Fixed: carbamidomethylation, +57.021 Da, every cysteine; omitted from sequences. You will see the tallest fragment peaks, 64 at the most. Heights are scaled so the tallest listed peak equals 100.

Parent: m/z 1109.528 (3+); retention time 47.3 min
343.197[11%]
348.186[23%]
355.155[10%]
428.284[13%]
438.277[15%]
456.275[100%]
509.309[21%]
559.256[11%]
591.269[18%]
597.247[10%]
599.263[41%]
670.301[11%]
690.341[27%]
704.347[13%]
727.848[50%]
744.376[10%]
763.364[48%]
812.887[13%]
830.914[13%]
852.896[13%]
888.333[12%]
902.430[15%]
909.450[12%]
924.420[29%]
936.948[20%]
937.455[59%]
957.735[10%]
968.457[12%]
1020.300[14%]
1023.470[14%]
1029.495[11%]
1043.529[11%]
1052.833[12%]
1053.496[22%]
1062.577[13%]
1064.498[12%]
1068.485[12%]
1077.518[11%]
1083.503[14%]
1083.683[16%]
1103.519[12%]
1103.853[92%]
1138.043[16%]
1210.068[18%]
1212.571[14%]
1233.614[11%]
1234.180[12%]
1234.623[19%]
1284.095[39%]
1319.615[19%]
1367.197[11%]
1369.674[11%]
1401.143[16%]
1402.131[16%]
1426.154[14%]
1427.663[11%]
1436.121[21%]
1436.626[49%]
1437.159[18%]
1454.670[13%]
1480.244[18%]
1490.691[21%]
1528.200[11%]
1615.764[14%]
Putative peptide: VATAIAM[Dioxidation]AFDNAALHGTNAPSAFQGYLDQSNK
Match probability: 40%
Other candidates: none of these (60%)
Fragment annotation:
ion	m/z
y3	348.186
y5	591.269
y6	704.347
y8	924.420
y13	1454.670
y13 2+	727.848
y14 2+	763.364
y23 2+	1210.068
y27 2+	1436.121
y29 2+	1528.200
b4	343.197
b5	456.275
b7	690.341
b10	1023.470
b19 2+	936.948
b22 2+	1064.498
b23 2+	1138.043
b28 2+	1426.154
y12-H2O 2+	670.301
y27-NH3 2+	1427.663
b5-H2O	438.277
b6-H2O	509.309
a5	428.284
parent-H2O 3+	1103.519
parent-NH3 3+	1103.853
y27 2+ isotope	1436.626

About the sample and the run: Species: Mycobacterium phage Bxb1. Highly purified mycobacteriophage Bxb1 particles were digested to identify the proteins associated with the phage particle. A single run of purified phage particles was analysed. Pelleted phage particles lysed in 5% SDS/TEAB, S-trap trypsin digestion, desalting; nanoElute 2 with Aurora C18 column, 60 min gradient, timsTOF Pro 2 DDA-PASEF. Recorded for this sample: material: purified phage particles; extract: SDS lysate, S-trap tryptic digest. Cleavage enzyme: trypsin. Data were collected on timsTOF Pro 2.